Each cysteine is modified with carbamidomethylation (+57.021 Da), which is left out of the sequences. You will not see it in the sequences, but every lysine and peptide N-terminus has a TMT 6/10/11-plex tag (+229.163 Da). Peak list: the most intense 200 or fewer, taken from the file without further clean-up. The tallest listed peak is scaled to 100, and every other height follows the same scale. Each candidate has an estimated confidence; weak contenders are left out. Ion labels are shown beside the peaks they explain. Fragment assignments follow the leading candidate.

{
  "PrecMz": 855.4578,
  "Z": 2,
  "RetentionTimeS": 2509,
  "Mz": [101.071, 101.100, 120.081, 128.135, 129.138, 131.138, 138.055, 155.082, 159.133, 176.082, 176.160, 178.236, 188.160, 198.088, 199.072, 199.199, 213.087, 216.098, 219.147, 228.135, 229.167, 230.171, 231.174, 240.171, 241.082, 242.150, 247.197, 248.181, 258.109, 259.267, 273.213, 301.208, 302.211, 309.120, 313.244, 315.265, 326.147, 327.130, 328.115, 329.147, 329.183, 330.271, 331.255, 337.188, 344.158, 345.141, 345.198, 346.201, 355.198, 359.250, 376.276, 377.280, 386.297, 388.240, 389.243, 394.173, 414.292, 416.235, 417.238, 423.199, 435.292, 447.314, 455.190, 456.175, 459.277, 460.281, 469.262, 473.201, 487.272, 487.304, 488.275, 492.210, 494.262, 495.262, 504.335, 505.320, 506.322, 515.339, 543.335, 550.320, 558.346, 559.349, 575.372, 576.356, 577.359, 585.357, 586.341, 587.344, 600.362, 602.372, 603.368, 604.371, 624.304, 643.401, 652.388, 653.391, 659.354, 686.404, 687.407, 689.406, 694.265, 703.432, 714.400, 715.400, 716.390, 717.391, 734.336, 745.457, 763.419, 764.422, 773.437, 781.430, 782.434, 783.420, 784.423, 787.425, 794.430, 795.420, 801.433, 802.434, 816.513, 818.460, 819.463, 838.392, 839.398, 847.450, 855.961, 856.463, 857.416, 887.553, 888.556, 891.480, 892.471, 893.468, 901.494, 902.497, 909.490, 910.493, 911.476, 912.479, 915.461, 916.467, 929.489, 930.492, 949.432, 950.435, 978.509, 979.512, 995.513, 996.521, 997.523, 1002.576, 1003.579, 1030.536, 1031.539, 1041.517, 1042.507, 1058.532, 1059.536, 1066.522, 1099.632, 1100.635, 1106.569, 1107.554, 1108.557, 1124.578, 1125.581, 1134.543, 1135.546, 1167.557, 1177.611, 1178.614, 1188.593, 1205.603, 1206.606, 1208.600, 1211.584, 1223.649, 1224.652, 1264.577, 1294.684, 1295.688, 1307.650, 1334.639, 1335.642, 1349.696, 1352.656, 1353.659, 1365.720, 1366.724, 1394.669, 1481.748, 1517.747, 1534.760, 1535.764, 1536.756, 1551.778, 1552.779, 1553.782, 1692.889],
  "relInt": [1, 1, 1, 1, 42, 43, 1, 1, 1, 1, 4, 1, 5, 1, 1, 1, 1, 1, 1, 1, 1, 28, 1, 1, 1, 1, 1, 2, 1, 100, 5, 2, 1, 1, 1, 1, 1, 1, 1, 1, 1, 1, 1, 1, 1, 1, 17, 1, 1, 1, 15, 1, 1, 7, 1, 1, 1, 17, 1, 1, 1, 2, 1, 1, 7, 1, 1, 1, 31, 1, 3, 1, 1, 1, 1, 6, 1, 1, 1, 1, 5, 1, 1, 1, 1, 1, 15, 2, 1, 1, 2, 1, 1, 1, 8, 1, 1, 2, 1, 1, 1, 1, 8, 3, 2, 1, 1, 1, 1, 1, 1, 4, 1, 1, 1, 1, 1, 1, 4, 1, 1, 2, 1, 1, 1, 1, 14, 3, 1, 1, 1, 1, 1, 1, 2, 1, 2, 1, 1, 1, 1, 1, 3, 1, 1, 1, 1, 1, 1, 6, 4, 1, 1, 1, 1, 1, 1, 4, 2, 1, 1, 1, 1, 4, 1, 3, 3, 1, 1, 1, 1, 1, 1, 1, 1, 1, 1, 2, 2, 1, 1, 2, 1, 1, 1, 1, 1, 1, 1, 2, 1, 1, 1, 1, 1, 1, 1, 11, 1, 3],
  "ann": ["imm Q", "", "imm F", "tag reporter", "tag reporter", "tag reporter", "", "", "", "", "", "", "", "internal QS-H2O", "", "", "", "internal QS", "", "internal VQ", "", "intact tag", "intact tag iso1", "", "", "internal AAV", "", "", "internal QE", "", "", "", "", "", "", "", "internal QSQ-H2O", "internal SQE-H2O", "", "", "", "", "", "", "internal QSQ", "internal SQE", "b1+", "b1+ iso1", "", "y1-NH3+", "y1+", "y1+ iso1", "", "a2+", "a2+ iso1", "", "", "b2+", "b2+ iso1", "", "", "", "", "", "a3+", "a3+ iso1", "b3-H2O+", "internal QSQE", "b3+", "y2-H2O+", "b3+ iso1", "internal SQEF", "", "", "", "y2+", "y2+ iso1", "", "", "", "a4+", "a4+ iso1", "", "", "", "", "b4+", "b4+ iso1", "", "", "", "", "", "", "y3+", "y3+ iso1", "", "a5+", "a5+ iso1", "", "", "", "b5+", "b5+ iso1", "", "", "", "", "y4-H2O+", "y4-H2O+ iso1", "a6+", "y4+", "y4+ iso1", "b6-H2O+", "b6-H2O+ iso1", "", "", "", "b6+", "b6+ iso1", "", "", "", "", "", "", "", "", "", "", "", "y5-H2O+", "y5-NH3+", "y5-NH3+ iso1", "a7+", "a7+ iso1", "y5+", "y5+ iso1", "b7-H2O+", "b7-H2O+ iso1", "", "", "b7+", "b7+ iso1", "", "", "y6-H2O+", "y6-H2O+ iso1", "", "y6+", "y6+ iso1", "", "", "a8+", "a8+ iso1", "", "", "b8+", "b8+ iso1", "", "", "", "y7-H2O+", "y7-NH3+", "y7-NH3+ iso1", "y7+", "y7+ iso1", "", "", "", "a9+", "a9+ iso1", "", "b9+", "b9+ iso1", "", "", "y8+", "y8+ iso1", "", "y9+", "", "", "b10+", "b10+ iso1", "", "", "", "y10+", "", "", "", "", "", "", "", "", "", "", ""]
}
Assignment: DAAVQSQEFEK (prob. 99%)
Mods: only the fixed ones
Calculated mass: 1708.9038 Da
Cleavages seen: 10 of 10
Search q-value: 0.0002
Source protein: Negative regulator of genetic competence ClpC/MecB (clpC, P37571)
Position in protein: 428-438
Protein's organism: Bacillus subtilis
Neutral mass: 1708.901 Da
Order not shown by the fragments: none

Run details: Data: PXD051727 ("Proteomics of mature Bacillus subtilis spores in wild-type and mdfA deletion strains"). Source organism: Bacillus subtilis PY79. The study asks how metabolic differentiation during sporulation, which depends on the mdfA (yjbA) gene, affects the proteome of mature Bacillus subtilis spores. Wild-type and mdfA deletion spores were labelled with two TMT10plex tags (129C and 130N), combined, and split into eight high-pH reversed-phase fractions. Recorded for this sample: strain: PY79; material: mature spores; extract: high pH reversed-phase peptide fraction; fraction: 2. Enzymatic digestion was performed using trypsin. Instrument for these spectra: Orbitrap Fusion.